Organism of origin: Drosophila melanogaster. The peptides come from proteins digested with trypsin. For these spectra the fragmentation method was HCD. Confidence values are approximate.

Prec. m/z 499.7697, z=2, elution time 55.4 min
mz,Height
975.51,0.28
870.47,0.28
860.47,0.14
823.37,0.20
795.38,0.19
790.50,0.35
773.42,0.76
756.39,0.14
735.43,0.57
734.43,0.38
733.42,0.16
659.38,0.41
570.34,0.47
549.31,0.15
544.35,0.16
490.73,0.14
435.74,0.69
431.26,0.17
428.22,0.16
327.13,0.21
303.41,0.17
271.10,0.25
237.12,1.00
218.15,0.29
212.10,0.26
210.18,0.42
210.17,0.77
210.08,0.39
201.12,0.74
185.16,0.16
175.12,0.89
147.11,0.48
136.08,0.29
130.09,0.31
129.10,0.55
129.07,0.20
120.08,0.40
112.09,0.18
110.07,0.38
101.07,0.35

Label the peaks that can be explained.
{"147.11": "y1", "218.15": "y2", "431.26": "y4", "544.35": "y5", "659.38": "y6", "773.42": "y7", "870.47": "y8", "435.74": "y8 2+", "129.07": "b2", "129.10": "y1-H2O", "130.09": "y1-NH3", "201.12": "y2-NH3", "756.39": "y7-NH3", "101.07": "a2", "327.13": "internal-PND"}

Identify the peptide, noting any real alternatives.
1. GAPNDINVAK (99%)

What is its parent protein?
EG:BACR7A4.9 protein (EG:BACR7A4.9, Q9NF72), residues 270 to 279 (not unique: other genes encoding it, 2).